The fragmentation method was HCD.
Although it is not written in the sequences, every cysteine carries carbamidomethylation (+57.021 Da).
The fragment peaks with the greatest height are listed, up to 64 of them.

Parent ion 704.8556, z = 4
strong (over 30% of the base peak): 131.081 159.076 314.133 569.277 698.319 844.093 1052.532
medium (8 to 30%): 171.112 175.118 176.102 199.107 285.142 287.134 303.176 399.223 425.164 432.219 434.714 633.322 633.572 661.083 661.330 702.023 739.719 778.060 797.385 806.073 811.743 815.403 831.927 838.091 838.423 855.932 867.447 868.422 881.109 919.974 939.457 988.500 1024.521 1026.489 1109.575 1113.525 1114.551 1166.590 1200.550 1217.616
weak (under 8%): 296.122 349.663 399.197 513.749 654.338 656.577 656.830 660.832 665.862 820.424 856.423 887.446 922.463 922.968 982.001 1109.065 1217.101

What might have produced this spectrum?
SAQPTDLGAHKRPASVSSSAAVEHEQR
How sure: very high

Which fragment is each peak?
131.08 -> a2, 159.08 -> b2, 171.11 -> int(LG), 175.12 -> y1, 199.11 -> int(PT), 285.14 -> y4(2+), 287.13 -> b3, 296.12 -> int(PTD-H2O), 303.18 -> y2, 314.13 -> int(PTD), 349.66 -> y5(2+), 399.20 -> y6(2+), 432.22 -> y3, 434.71 -> y7(2+), 513.75 -> y9(2+), 569.28 -> y4, 633.32 -> y24(4+), 633.57 -> y24(4+) 13C, 698.32 -> y5, 702.02 -> y20(3+), 739.72 -> y21(3+), 778.06 -> y22(3+), 797.39 -> y6, 811.74 -> y23(3+), 844.09 -> y24(3+), 855.93 -> y16(2+), 868.42 -> y7, 887.45 -> b18-NH3(2+), 919.97 -> y17(2+), 939.46 -> y8, 988.50 -> y18(2+), 1026.49 -> y9, 1052.53 -> y20(2+), 1109.07 -> y21(2+), 1109.58 -> y21(2+) 13C, 1113.53 -> y10, 1166.59 -> y22(2+), 1200.55 -> y11, 1217.10 -> y23(2+)